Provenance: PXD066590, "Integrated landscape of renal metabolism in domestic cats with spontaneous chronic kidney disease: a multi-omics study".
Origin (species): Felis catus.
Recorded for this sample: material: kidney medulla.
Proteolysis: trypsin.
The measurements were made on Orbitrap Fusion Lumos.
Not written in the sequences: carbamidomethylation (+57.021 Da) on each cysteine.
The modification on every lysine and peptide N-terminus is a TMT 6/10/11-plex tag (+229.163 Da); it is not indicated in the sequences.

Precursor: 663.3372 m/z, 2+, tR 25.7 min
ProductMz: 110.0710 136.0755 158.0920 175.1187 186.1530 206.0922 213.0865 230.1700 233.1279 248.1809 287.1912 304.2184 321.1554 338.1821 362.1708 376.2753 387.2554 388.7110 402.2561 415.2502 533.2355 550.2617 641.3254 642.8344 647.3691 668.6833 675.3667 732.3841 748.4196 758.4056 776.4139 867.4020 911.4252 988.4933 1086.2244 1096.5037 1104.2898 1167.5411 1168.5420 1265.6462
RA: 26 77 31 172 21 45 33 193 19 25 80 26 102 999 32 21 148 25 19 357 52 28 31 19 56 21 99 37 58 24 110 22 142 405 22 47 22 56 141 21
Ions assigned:
| m/z | ion |
|---|---|
| 136.0755 | immonium Y |
| 158.0920 | y1-NH3 |
| 175.1187 | y1 |
| 213.0865 | int(PD) |
| 230.1700 | whole tag |
| 287.1912 | b1 |
| 321.1554 | y2-NH3 |
| 338.1821 | y2 |
| 362.1708 | int(PYT) |
| 387.2554 | a2 |
| 415.2502 | b2 |
| 533.2355 | y4-NH3 |
| 550.2617 | y4 |
| 647.3691 | a4 |
| 675.3667 | b4 |
| 748.4196 | a5 |
| 758.4056 | b5-H2O |
| 776.4139 | b5 |
| 911.4252 | y7 |
| 988.4933 | b7 |
Putative IDs:
- GQPYTPDYR (high)
Mods: only the fixed ones
Elemental formula: C57[13C]4H89N14[15N]O18
Calculated mass: 1324.6615 Da
Error: -1.2 ppm
Cleavages seen: 6 of 8
Order not shown by the fragments: P3-Y4, P6-D7